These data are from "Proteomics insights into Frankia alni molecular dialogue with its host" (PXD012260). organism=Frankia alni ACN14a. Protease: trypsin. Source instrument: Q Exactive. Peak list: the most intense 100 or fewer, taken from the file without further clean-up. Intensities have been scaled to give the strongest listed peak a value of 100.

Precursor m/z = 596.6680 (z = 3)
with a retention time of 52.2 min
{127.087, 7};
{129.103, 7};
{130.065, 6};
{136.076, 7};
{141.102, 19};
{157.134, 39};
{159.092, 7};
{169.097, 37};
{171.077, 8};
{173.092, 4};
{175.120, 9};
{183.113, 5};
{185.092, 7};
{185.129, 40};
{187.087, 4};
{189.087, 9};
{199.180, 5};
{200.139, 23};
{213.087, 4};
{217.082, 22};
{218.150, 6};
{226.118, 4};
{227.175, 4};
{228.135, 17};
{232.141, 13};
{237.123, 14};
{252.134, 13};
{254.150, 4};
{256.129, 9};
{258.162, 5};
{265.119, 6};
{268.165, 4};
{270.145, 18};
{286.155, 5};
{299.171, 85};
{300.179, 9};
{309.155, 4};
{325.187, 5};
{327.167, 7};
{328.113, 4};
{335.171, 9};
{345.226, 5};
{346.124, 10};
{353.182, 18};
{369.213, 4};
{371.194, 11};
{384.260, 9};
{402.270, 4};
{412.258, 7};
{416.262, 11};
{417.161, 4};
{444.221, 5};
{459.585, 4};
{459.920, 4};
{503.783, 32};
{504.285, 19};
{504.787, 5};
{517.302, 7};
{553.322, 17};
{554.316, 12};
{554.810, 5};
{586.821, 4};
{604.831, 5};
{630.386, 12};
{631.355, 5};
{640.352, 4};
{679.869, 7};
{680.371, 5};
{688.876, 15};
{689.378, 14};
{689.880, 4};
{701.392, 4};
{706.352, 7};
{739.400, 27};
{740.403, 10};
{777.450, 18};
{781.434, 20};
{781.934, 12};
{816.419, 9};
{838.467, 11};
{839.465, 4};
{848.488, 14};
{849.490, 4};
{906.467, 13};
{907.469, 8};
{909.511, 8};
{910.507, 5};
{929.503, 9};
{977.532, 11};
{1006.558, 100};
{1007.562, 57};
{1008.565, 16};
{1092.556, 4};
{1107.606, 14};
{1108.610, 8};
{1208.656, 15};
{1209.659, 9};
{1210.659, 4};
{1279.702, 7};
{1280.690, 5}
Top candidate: ALNLPATTPAVWHAIGR
Assignment confidence: high
Modifications: none
Theoretical neutral mass: 1786.9842 Da
Matched intensity: 67%
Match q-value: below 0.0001
Protein match: histidine kinase (FRAAL6000, Q0RD49)
Position in protein: 220-236
Taxon: Frankia alni
Precursor neutral mass: 1786.982 Da
Peak annotations: 1006.558 (y_9), 299.171 (b_3), 1007.562 (y_9 iso1), 185.129 (b_2), 157.134 (a_2), 169.097 (PA internal), 503.783 (y_9^2+), 739.400 (y_6), 200.139 (LN-CO internal), 141.102 (PA-CO internal), 504.285 (y_9^2+ iso1), 270.145 (PAT internal), 228.135 (LN internal), 553.322 (y_5), 1008.565 (y_9 iso2), 688.876 (y_13^2+), 1208.656 (y_11), 689.378 (y_13^2+ iso1), 1107.606 (y_10), 232.141 (y_2), 252.134 (PAT-H2O internal), 838.467 (y_7), 371.194 (PATT internal), 416.262 (y_4), 740.403 (y_6 iso1), 175.120 (y_1), 1209.659 (y_11 iso1), 384.260 (a_4), 909.511 (y_8), 1108.610 (y_10 iso1), 679.869 (y_13-H2O^2+), 159.092 (immonium W), 1279.702 (y_12), 412.258 (b_4), 680.371 (y_13-H2O^2+ iso1), 910.507 (y_8 iso1), 604.831 (y_11^2+), 504.787 (y_9^2+ iso2), 345.226 (y_3), 286.155 (VW internal), 258.162 (VW-CO internal), 325.187 (NLP internal), 640.352 (y_12^2+), 689.880 (y_13^2+ iso2), 173.092 (AT internal), 1210.659 (y_11 iso2), 369.213 (TPAV internal), 268.165 (PAV internal), 839.465 (y_7 iso1)
Likely co-fragmented peptide: TDEAFLDAIAK/2 at m/z 597.31, with 217.082 (b_2), 218.150 (y_2), 346.124 (b_3), 402.270 (y_4), 417.161 (b_4), 517.302 (y_5), 630.386 (y_6), 777.450 (y_7), 848.488 (y_8), 977.532 (y_9), 1092.556 (y_10)